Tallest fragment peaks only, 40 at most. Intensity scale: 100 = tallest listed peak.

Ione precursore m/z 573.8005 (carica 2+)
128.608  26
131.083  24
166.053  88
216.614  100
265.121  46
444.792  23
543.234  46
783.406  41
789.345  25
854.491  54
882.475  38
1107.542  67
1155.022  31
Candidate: PRIASNSGVVM(ox) 90%
PTMs: oxidation on M11 | Formula: C47H83N15O16S | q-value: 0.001 | From protein: 60S ribosomal protein L23A (RPL23A_1, A0A229W6T8) | Protein positions: 129-139 | Organism: Aspergillus fumigatus | Cleavage: one end was not made by the enzyme | Residues the ladder does not order: P1-G8
Fragment matches: 166.053 -> y(1) | 265.121 -> y(2) | 783.406 -> b(8) | 882.475 -> b(9)

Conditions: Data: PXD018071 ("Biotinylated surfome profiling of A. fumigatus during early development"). This one is from Aspergillus fumigatus CEA10. The peptides come from proteins digested with trypsin. The spectra were recorded on Q Exactive HF.